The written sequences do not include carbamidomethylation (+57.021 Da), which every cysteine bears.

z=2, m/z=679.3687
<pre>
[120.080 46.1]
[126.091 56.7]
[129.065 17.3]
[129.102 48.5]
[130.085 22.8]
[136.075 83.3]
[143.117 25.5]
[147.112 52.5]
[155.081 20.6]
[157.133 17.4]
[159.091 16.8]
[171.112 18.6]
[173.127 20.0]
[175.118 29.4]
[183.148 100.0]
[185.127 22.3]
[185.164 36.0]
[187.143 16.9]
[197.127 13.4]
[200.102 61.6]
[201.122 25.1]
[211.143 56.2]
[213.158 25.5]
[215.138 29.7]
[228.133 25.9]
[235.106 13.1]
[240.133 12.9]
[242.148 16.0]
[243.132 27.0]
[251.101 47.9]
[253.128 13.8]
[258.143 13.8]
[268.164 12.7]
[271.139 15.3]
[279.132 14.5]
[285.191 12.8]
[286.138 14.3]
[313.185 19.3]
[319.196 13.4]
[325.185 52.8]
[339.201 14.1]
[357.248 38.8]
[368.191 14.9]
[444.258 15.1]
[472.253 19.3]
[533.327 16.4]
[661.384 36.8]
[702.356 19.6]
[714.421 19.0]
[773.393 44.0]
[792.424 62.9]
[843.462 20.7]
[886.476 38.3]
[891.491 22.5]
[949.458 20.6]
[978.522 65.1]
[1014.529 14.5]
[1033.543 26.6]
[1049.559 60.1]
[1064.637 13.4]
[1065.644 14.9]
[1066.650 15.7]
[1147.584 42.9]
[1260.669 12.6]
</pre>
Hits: {"PLNFLACNAPIK": "99%"}
Theoretical neutral mass: 1356.7224 Da; Precursor error: +0.3 ppm; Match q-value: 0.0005; Neutral mass: 1356.723 Da
Peaks accounted for: 147.112 (y(1)), 357.248 (y(3)), 702.356 (y(6)), 773.393 (y(7)), 886.476 (y(8)), 1033.543 (y(9)), 1147.584 (y(10)), 1260.669 (y(11)), 211.143 (b(2)), 325.185 (b(3)), 472.253 (b(4)), 129.102 (y(1)-H2O), 130.085 (y(1)-NH3), 183.148 (a(2)), 444.258 (a(4)), 120.080 (immonium F)

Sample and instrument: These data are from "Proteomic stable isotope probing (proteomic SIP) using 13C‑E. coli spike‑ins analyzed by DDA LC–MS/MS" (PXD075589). Recorded for this sample: organism: mouse gut microbiome with Escherichia coli spike-in; material: feces peptides spiked with E. coli peptides; treatment: 13C-labeled E. coli peptide spike-in; dose: 50 atom% 13C. Digest: trypsin. MS/MS on Orbitrap Fusion, fragmentation by HCD.